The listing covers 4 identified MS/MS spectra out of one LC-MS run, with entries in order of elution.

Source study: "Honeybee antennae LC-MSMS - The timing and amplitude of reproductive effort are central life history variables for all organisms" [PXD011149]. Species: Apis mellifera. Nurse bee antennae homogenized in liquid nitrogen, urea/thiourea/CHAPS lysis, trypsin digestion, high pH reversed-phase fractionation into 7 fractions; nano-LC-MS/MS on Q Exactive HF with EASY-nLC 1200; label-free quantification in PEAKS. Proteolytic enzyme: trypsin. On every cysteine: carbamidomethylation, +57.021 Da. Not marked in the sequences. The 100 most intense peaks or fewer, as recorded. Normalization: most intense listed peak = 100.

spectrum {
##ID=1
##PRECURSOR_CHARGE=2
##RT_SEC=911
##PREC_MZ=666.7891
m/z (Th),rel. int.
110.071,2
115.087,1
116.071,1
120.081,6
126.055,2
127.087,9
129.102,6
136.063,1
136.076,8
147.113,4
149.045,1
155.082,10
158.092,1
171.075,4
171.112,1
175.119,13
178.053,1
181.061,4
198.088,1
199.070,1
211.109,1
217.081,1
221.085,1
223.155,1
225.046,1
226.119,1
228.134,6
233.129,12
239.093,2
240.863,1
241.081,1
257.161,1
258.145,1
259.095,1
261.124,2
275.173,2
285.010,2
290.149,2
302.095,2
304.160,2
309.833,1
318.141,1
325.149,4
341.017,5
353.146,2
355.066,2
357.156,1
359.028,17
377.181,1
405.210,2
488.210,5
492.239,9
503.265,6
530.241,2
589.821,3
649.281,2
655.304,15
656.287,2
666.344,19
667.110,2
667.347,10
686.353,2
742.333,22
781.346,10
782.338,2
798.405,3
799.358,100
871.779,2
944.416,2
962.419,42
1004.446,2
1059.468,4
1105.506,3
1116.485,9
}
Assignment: ESGPYGSYSTER
Probability correct: 0.99
Competing matches: none found
Ions assigned: internal GP-CO 127.087, imm. Y 136.076, internal GP 155.082, y1-NH3 158.092, y1 175.119, b2-H2O 199.070, b2 217.081, internal PY-CO 233.129, internal PY 261.124, y2 304.160, internal GPY 318.141, b4-H2O 353.146, y3 405.210, y4 492.239, y9++ 530.241, y5 655.304, y6 742.333, y7-H2O 781.346, y7-NH3 782.338, y7 799.358, y8-H2O 944.416, y8 962.419, y9 1059.468, y10 1116.485

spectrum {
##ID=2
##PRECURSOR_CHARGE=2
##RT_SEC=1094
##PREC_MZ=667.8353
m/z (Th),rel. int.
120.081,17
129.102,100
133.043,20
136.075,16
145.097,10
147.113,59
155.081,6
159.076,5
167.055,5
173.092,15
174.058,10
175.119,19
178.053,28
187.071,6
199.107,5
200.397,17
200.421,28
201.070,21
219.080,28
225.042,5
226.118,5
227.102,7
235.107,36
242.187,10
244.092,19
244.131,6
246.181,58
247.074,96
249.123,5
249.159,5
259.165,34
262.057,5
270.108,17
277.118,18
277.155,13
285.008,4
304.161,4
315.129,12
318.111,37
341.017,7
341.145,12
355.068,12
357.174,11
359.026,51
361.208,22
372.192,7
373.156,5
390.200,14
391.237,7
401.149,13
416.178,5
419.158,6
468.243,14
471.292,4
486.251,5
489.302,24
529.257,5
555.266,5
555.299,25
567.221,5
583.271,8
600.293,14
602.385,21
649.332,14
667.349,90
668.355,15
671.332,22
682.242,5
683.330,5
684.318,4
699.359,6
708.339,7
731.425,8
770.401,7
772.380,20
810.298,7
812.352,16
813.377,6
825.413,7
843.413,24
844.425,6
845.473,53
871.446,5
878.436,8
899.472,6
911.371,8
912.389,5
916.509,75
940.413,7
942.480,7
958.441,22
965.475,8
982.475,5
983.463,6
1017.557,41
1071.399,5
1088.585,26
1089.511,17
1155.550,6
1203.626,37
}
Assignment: MDATANELKDVK
Probability correct: 0.99
Competing matches: none found
Ions assigned: y1-H2O 129.102, y1 147.113, a2 219.080, internal ATA-H2O 226.118, internal ATA 244.131, y2 246.181, b2 247.074, internal ANE 315.129, b3 318.111, internal NEL 357.174, y3 361.208, b4-H2O 401.149, internal TANE 416.178, b4 419.158, y4-H2O 471.292, y4 489.302, y5 602.385, y6 731.425, y7 845.473, y8 916.509, y9 1017.557, y10 1088.585, y11 1203.626

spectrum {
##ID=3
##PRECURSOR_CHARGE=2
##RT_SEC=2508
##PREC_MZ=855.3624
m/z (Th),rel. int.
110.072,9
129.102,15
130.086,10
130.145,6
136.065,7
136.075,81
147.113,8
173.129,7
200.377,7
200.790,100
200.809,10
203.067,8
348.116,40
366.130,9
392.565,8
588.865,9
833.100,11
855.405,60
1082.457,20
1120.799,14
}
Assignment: DSYYVADYDDQIDK
Probability correct: 0.90
Competing matches: none found
Ions assigned: y1-H2O 129.102, y1-NH3 130.086, imm. Y 136.075, y1 147.113, b2 203.067, b3-H2O 348.116, b3 366.130, y9 1082.457

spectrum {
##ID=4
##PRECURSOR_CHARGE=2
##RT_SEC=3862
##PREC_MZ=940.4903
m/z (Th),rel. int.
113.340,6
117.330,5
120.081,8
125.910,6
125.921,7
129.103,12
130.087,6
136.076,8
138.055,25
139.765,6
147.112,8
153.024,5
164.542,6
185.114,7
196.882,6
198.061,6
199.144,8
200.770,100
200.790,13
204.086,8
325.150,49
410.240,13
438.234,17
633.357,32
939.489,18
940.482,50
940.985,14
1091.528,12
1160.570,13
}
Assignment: [-17.0265]-QVNLMNGEHLKPEFLK
Probability correct: 0.90
Competing matches: none found
Ions assigned: imm. F 120.081, y1-H2O 129.103, y1-NH3 130.087, y1 147.112, b3 325.150, a4 410.240, b4 438.234, y5 633.357